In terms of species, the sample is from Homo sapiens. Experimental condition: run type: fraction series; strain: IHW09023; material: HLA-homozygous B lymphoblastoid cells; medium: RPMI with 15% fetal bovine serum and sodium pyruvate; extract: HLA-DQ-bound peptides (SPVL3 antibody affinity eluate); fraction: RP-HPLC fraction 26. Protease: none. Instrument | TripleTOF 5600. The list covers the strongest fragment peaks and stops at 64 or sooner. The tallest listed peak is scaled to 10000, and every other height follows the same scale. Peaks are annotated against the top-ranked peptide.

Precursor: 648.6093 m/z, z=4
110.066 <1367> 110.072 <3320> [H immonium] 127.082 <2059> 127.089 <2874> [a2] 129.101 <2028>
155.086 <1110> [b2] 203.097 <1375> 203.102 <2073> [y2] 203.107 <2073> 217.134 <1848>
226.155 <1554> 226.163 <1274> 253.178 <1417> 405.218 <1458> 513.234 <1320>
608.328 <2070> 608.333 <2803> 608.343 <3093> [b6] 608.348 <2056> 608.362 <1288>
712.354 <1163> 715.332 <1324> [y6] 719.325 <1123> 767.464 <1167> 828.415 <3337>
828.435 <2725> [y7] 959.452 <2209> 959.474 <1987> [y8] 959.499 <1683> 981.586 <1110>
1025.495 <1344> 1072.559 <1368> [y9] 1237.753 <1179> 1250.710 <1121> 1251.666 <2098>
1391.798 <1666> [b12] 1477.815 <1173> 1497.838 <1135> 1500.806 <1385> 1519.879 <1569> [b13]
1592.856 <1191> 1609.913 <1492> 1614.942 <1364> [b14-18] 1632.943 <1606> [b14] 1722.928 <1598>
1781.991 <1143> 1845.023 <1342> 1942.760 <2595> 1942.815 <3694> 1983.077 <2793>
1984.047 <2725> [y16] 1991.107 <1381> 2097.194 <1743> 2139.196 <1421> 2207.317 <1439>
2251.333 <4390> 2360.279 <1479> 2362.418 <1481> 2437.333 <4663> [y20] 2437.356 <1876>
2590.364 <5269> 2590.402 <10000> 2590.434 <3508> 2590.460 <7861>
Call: GPPKLDIRKEEKQIMIDIFHPS
Confidence: 90%
Modifications: none; Monoisotopic mass: 2590.3941 Da; Mass error: +5.4 ppm; Matched intensity: 24%; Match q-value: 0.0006